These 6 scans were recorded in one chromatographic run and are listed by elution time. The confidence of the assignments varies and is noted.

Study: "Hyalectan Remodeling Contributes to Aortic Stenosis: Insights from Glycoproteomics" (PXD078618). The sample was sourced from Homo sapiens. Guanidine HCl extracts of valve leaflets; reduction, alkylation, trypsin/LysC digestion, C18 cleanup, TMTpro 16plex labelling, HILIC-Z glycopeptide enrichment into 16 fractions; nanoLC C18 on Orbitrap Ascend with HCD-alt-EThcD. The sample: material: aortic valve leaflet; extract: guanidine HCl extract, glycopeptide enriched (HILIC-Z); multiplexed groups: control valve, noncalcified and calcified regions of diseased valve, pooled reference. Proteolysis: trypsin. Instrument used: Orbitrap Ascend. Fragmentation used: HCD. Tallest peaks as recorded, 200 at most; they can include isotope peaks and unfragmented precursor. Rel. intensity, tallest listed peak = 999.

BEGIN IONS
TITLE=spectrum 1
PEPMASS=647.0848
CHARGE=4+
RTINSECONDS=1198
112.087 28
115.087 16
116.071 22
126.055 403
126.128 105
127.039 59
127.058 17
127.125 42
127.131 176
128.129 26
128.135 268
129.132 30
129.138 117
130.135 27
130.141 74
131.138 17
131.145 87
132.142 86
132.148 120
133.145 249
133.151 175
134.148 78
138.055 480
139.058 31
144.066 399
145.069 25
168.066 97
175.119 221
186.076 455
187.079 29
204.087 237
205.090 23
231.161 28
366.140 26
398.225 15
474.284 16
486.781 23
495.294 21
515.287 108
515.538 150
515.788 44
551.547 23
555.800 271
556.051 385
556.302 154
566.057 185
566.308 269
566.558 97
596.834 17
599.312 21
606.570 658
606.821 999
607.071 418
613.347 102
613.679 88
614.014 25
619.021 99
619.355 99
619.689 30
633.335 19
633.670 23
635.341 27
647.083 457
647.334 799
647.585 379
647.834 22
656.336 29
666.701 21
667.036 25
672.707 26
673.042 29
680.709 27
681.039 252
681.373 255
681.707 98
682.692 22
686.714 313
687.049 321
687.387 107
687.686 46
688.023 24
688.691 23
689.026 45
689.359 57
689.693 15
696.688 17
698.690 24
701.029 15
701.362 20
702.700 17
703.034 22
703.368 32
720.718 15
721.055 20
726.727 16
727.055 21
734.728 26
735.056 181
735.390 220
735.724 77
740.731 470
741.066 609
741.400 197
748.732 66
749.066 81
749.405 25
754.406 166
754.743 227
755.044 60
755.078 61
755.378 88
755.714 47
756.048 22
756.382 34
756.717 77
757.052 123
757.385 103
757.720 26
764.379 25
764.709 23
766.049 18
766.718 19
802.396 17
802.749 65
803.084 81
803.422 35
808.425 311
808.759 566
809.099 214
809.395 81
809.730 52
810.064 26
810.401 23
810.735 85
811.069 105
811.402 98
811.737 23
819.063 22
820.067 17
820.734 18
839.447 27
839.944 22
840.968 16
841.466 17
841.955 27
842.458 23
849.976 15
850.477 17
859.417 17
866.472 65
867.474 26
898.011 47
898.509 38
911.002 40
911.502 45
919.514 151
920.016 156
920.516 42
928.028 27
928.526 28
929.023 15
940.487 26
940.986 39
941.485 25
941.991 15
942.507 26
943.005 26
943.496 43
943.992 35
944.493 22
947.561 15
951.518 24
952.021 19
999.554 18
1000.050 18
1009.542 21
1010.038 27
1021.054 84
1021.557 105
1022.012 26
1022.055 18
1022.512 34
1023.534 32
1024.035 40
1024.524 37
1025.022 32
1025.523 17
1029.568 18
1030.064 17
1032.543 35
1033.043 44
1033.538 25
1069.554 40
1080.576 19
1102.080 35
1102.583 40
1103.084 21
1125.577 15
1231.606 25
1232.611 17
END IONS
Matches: not identified

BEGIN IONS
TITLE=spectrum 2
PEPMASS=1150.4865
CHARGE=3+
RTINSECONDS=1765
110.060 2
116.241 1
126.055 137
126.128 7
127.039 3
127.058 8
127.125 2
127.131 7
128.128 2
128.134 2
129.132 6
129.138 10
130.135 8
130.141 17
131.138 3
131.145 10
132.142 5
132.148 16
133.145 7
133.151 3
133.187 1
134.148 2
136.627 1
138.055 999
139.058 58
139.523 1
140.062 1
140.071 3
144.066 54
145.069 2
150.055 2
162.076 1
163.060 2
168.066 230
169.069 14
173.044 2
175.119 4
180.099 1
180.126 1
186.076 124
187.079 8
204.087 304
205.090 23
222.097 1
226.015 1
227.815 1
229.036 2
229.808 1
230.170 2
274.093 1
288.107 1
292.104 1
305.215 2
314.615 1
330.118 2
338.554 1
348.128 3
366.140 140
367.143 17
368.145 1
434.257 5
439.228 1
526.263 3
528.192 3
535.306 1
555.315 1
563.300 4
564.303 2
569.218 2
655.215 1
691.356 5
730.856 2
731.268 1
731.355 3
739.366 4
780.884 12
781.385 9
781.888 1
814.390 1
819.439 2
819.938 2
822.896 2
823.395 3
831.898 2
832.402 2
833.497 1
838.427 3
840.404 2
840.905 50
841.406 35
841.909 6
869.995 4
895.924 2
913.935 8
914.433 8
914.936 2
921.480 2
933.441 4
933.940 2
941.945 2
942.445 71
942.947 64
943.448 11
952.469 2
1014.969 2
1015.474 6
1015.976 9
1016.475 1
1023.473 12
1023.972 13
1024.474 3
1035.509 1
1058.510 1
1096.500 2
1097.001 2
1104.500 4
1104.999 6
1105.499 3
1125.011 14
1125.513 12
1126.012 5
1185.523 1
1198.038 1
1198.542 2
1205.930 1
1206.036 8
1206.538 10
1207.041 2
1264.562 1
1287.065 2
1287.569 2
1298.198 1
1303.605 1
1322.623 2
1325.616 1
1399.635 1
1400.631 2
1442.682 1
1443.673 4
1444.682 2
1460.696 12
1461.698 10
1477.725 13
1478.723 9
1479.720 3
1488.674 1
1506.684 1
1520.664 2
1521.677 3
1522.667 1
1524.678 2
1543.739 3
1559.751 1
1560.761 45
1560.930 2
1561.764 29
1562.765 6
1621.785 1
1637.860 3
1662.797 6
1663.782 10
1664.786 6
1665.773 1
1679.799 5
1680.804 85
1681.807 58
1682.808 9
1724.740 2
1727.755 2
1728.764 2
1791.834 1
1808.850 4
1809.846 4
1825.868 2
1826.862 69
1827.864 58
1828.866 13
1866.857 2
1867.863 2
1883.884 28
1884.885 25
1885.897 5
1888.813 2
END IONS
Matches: not identified

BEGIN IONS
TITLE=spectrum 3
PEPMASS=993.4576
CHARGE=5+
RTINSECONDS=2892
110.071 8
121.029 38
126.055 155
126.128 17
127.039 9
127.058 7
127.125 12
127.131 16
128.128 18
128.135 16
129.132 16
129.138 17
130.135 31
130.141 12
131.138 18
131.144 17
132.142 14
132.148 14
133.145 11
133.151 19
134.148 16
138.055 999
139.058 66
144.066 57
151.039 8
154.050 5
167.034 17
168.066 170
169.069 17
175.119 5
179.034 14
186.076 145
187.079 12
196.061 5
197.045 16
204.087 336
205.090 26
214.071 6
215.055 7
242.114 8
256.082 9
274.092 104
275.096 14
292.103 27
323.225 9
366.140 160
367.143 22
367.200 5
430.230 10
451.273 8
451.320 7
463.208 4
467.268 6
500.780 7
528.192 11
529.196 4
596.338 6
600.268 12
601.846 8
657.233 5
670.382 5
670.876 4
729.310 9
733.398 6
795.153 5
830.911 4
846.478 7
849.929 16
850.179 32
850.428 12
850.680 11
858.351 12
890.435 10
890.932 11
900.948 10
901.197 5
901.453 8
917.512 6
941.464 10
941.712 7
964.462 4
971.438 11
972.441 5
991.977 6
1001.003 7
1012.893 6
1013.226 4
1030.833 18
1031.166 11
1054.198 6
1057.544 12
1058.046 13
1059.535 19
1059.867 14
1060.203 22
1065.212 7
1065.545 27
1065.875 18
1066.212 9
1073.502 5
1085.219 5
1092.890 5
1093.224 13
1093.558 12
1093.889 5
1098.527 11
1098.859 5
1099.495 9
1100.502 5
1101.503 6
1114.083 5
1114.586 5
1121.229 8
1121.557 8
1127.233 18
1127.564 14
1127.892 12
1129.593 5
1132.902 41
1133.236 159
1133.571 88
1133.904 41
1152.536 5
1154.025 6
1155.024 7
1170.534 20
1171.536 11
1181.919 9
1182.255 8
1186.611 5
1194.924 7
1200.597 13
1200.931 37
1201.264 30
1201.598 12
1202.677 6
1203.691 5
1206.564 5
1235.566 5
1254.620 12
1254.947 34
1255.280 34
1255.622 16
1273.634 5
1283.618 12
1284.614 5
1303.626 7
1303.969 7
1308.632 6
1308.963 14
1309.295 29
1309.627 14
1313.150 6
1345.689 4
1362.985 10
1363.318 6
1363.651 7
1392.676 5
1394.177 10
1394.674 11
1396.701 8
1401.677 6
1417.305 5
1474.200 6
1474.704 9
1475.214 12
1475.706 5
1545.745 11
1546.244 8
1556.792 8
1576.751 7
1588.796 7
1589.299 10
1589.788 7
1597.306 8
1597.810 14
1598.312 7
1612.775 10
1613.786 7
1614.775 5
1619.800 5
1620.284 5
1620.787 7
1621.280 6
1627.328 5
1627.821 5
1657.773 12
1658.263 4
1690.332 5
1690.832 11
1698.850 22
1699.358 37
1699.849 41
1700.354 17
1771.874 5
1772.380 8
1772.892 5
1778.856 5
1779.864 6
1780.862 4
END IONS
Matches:
#1 (+304.21)-YQHLATLAHNQSEIIAQLEEHC(+57.02)QR plus an N-glycan near 1769 Da; its composition is open, taking the precursor as the M+1 isotope peak, 90%
Peaks accounted for: 126.128 [tag reporter], 127.125 [tag reporter], 127.131 [tag reporter], 128.128 [tag reporter], 128.135 [tag reporter], 129.132 [tag reporter], 129.138 [tag reporter], 130.135 [tag reporter], 130.141 [tag reporter], 131.138 [tag reporter], 131.144 [tag reporter], 132.142 [tag reporter], 132.148 [tag reporter], 133.145 [tag reporter], 133.151 [tag reporter], 134.148 [tag reporter], 138.055 [oxonium HexNAc fragment], 139.058 [oxonium HexNAc fragment+i], 144.066 [oxonium HexNAc fragment], 168.066 [oxonium HexNAc-2H2O], 169.069 [oxonium HexNAc-2H2O+i], 186.076 [oxonium HexNAc-H2O], 187.079 [oxonium HexNAc-H2O+i], 204.087 [oxonium HexNAc], 205.090 [oxonium HexNAc+i], 366.140 [oxonium HexHexNAc], 367.143 [oxonium HexHexNAc+i], 528.192 [oxonium Hex2HexNAc], 529.196 [oxonium Hex2HexNAc+i], 600.268 [y4], 849.929 [Y1^4], 850.179 [Y1^4+i], 850.428 [Y1^4+2i], 850.680 [Y1^4+3i], 858.351 [y6], 971.438 [y7], 972.441 [y7+i], 1132.902 [Y1^3], 1133.236 [Y1^3+i], 1133.571 [Y1^3+2i], 1133.904 [Y1^3+3i], 1170.534 [y9], 1171.536 [y9+i], 1200.597 [Y2^3], 1200.931 [Y2^3+i], 1201.264 [Y2^3+2i], 1201.598 [Y2^3+3i], 1254.620 [Y3^3], 1254.947 [Y3^3+i], 1255.280 [Y3^3+2i], 1255.622 [Y3^3+3i], 1283.618 [y10], 1284.614 [y10+i], 1612.775 [y13], 1613.786 [y13+i], 1698.850 [Y1^2], 1699.358 [Y1^2+i], 1699.849 [Y1^2+2i], 1700.354 [Y1^2+3i]

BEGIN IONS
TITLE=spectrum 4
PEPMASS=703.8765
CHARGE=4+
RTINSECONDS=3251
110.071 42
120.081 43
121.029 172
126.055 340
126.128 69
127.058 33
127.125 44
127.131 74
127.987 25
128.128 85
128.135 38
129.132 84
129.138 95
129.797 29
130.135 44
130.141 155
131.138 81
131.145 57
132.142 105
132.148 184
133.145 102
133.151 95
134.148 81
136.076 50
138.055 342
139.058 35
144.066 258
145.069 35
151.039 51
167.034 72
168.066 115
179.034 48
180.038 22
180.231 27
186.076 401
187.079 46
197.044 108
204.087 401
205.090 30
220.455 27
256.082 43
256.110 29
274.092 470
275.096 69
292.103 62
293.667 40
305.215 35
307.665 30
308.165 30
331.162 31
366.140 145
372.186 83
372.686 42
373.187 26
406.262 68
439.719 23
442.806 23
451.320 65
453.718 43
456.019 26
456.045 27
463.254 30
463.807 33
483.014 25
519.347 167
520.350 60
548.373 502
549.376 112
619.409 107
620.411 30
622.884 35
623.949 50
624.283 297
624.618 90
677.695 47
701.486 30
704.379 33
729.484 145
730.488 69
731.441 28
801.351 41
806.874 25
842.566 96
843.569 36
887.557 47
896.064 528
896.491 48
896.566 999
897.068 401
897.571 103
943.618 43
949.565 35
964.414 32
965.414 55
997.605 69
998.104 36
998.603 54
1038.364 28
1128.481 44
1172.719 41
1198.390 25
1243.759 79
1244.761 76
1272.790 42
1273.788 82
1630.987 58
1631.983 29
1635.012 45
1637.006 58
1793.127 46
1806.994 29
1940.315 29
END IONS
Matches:
#1 (+304.21)-TLPILTTQAPK(+304.21) + O-linked sugar of composition HexNAc2Hex2NeuAc1 (+1021.360 Da) (site open), 90%
Peaks accounted for: 126.128 [tag reporter], 127.125 [tag reporter], 127.131 [tag reporter], 128.128 [tag reporter], 128.135 [tag reporter], 129.132 [tag reporter], 129.138 [tag reporter], 130.135 [tag reporter], 130.141 [tag reporter], 131.138 [tag reporter], 131.145 [tag reporter], 132.142 [tag reporter], 132.148 [tag reporter], 133.145 [tag reporter], 133.151 [tag reporter], 134.148 [tag reporter], 138.055 [oxonium HexNAc fragment], 139.058 [oxonium HexNAc fragment+i], 144.066 [oxonium HexNAc fragment], 145.069 [oxonium HexNAc fragment+i], 168.066 [oxonium HexNAc-2H2O], 186.076 [oxonium HexNAc-H2O], 187.079 [oxonium HexNAc-H2O+i], 204.087 [oxonium HexNAc], 205.090 [oxonium HexNAc+i], 274.092 [oxonium NeuAc-H2O], 275.096 [oxonium NeuAc-H2O+i], 292.103 [oxonium NeuAc], 305.215 [tag ion], 331.162 [TTQ internal], 366.140 [oxonium HexHexNAc], 406.262 [b1], 451.320 [y1], 519.347 [b2], 520.350 [b2+i], 548.373 [y2], 549.376 [y2+i], 619.409 [y3], 620.411 [y3+i], 701.486 [a4], 729.484 [b4], 730.488 [b4+i], 842.566 [b5], 843.569 [b5+i], 896.064 [Y0^2], 896.566 [Y0^2+i], 897.068 [Y0^2+2i], 897.571 [Y0^2+3i], 943.618 [b6], 949.565 [y6], 997.605 [Y1^2], 998.104 [Y1^2+i], 998.603 [Y1^2+2i], 1172.719 [b8], 1243.759 [b9], 1244.761 [b9+i], 1272.790 [y9]

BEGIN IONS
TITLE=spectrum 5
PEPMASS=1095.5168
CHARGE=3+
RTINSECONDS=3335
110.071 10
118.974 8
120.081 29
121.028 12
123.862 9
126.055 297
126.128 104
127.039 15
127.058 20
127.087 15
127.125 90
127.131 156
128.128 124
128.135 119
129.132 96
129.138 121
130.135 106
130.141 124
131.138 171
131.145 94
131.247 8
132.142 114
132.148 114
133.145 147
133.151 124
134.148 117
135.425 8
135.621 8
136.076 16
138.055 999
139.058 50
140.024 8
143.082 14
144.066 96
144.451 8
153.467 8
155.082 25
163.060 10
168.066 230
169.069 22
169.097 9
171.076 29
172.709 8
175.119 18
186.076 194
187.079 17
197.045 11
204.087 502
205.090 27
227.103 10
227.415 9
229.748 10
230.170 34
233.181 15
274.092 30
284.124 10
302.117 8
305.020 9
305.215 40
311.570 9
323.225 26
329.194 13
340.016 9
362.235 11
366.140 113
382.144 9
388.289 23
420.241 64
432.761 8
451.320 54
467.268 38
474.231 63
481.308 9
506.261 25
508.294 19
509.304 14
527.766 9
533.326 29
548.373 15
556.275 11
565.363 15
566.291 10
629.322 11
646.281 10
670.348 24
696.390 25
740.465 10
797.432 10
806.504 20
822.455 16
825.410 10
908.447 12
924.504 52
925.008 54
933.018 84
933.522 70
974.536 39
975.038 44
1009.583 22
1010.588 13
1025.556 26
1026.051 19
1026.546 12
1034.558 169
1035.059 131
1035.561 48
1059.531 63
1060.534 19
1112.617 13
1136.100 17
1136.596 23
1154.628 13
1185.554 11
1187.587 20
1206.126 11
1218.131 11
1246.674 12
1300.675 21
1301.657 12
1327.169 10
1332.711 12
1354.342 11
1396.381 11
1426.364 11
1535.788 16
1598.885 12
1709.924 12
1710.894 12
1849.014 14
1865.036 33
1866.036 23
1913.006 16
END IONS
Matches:
#1 (+304.21)-DIYTFDGALN(+1419.50)K(+304.21), 90%
Peaks accounted for: 120.081 [immonium F], 126.128 [tag reporter], 127.125 [tag reporter], 127.131 [tag reporter], 128.128 [tag reporter], 128.135 [tag reporter], 129.132 [tag reporter], 129.138 [tag reporter], 130.135 [tag reporter], 130.141 [tag reporter], 131.138 [tag reporter], 131.145 [tag reporter], 132.142 [tag reporter], 132.148 [tag reporter], 133.145 [tag reporter], 133.151 [tag reporter], 134.148 [tag reporter], 136.076 [immonium Y], 138.055 [oxonium HexNAc fragment], 139.058 [oxonium HexNAc fragment+i], 144.066 [oxonium HexNAc fragment], 168.066 [oxonium HexNAc-2H2O], 169.069 [oxonium HexNAc-2H2O+i], 186.076 [oxonium HexNAc-H2O], 187.079 [oxonium HexNAc-H2O+i], 204.087 [oxonium HexNAc], 205.090 [oxonium HexNAc+i], 305.215 [tag ion], 366.140 [oxonium HexHexNAc], 420.241 [b1], 451.320 [y1], 533.326 [b2], 565.363 [y2], 696.390 [b3], 797.432 [b4], 806.504 [y5], 933.018 [Y0^2], 933.522 [Y0^2+i], 1034.558 [Y1^2], 1035.059 [Y1^2+i], 1035.561 [Y1^2+2i], 1059.531 [b6], 1060.534 [b6+i], 1136.100 [Y2^2], 1136.596 [Y2^2+i], 1187.587 [b8], 1300.675 [b9], 1332.711 [y9], 1865.036 [Y0], 1866.036 [Y0+i]

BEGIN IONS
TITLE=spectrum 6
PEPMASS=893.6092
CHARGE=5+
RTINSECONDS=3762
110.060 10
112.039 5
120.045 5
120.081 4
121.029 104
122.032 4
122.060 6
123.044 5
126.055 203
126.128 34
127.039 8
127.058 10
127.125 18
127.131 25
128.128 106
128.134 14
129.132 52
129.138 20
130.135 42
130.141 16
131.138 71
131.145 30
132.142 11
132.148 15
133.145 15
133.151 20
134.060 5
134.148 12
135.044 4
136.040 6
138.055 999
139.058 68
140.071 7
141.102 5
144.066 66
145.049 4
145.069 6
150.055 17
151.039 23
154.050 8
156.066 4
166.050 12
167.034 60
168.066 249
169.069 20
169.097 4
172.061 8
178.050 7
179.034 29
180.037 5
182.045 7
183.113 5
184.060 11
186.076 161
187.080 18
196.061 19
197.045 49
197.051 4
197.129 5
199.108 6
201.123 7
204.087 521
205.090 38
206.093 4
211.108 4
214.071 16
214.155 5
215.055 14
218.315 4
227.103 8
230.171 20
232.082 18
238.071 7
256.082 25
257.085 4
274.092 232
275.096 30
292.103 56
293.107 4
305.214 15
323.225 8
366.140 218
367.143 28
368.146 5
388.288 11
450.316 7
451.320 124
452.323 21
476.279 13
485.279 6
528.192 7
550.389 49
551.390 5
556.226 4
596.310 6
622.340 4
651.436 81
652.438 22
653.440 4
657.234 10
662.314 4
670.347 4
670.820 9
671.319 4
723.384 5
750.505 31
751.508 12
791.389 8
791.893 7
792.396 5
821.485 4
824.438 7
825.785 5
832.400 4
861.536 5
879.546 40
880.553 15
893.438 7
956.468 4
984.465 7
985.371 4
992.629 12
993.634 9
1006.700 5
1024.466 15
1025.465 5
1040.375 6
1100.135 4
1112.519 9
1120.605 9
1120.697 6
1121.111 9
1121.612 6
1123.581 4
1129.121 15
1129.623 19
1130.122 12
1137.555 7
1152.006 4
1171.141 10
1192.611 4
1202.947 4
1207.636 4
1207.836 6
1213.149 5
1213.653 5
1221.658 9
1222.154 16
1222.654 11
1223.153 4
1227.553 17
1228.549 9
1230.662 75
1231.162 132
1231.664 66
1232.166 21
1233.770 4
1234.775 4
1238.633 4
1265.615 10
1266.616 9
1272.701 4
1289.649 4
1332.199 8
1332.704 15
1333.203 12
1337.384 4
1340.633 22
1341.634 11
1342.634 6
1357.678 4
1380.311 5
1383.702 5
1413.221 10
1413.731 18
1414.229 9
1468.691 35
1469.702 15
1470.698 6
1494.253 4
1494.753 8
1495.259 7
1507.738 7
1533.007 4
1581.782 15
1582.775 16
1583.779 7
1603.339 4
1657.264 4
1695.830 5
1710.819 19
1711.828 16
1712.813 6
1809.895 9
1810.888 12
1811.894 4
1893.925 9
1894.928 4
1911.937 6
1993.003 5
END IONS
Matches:
#1 (+304.21)-N(+2204.77)TTC(+57.02)QDLQIEVTVK(+304.21) picked at isotope +2, 90%
Peaks accounted for: 126.128 [tag reporter], 127.125 [tag reporter], 127.131 [tag reporter], 128.128 [tag reporter], 128.134 [tag reporter], 129.132 [tag reporter], 129.138 [tag reporter], 130.135 [tag reporter], 130.141 [tag reporter], 131.138 [tag reporter], 131.145 [tag reporter], 132.142 [tag reporter], 132.148 [tag reporter], 133.145 [tag reporter], 133.151 [tag reporter], 134.148 [tag reporter], 138.055 [oxonium HexNAc fragment], 139.058 [oxonium HexNAc fragment+i], 144.066 [oxonium HexNAc fragment], 145.069 [oxonium HexNAc fragment+i], 168.066 [oxonium HexNAc-2H2O], 169.069 [oxonium HexNAc-2H2O+i], 183.113 [VT-H2O internal], 186.076 [oxonium HexNAc-H2O], 187.080 [oxonium HexNAc-H2O+i], 201.123 [VT internal], 204.087 [oxonium HexNAc], 205.090 [oxonium HexNAc+i], 206.093 [oxonium HexNAc+2i], 274.092 [oxonium NeuAc-H2O], 275.096 [oxonium NeuAc-H2O+i], 292.103 [oxonium NeuAc], 293.107 [oxonium NeuAc+i], 305.214 [tag ion], 366.140 [oxonium HexHexNAc], 367.143 [oxonium HexHexNAc+i], 368.146 [oxonium HexHexNAc+2i], 451.320 [y1], 452.323 [y1+i], 550.389 [y2], 551.390 [y2+i], 651.436 [y3], 652.438 [y3+i], 653.440 [y3+2i], 657.234 [oxonium HexHexNAcNeuAc], 750.505 [y4], 751.508 [y4+i], 879.546 [y5], 880.553 [y5+i], 992.629 [y6], 993.634 [y6+i], 1024.466 [b6], 1025.465 [b6+i], 1129.121 [Y0^2], 1129.623 [Y0^2+i], 1130.122 [Y0^2+2i], 1230.662 [Y1^2], 1231.162 [Y1^2+i], 1231.664 [Y1^2+2i], 1232.166 [Y1^2+3i], 1265.615 [b8], 1266.616 [b8+i], 1413.221 [Y3^2], 1413.731 [Y3^2+i], 1414.229 [Y3^2+2i]